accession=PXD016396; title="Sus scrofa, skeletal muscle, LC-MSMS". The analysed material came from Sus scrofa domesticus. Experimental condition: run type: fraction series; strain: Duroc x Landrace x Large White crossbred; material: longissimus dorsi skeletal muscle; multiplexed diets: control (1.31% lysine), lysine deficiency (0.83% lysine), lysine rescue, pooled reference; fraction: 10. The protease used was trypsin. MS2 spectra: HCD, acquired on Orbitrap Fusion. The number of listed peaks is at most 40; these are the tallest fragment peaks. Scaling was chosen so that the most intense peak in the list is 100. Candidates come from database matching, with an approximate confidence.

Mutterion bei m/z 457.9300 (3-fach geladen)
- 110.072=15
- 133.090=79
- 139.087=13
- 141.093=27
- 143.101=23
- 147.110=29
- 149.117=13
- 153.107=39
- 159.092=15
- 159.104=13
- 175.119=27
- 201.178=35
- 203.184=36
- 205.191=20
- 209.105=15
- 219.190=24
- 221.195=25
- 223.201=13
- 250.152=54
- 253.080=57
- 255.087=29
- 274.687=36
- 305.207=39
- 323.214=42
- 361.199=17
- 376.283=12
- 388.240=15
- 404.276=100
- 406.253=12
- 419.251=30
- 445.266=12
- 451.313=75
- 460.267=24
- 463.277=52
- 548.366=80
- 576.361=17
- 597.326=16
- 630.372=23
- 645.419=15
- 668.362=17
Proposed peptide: (+304.21)-TGLQAHVWR
Confidence: 0.99
Modifications: an iTRAQ 8-plex tag on the N-terminus
Intensity explained: 25%
Bonds covered: 8 of 8
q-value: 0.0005
Precursor neutral mass: 1370.768 Da
Labelled peaks: immonium H 110.072, immonium W 159.092, y1+ 175.119, y2+ 361.199, b1+ 406.253, b2-H2O+ 445.266, y3+ 460.267, b2+ 463.277, a3+ 548.366, b3+ 576.361, y4+ 597.326, y5+ 668.362